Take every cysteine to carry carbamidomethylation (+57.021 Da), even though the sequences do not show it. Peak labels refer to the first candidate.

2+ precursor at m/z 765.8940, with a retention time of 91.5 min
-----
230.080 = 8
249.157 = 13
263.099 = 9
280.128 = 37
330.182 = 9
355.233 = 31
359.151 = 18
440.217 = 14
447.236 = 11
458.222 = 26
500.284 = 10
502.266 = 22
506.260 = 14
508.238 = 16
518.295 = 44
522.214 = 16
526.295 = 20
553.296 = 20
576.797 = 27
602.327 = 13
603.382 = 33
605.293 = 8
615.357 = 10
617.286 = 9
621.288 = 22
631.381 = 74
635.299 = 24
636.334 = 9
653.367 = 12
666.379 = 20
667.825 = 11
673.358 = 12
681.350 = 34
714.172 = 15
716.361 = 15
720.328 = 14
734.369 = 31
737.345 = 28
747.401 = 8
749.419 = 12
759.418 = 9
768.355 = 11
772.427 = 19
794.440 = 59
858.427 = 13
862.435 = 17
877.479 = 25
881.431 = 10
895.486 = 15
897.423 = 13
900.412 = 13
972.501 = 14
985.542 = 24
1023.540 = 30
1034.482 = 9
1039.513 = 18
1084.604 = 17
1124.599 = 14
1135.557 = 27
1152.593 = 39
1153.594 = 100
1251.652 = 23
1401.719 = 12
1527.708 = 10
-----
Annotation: {"280.128": "y2 +FN", "508.238": "y4 +EV", "737.345": "y6 +TQ", "900.412": "y7 +Y", "518.295": "b4", "631.381": "b5 +L", "794.440": "b6 +Y", "895.486": "b7 +T", "1023.540": "b8 +Q", "1152.593": "b9 +E", "1251.652": "b10 +V", "263.099": "y2-NH3", "720.328": "y6-NH3", "500.284": "b4-H2O", "877.479": "b7-H2O", "1135.557": "b9-NH3", "249.157": "a2", "603.382": "a5", "1124.599": "a9", "355.233": "internal-LLQ", "458.222": "internal-TQEV", "506.260": "internal-QLYT", "522.214": "internal-YTQE"}
ID: YLLQLYTQEVFN - very strong
Modifications: none
Intensity explained: 46%
Precursor neutral mass: 1529.773 Da

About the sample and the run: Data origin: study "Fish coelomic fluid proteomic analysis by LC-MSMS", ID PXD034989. The protein sample was treated with trypsin for digestion. Acquired on timsTOF Pro.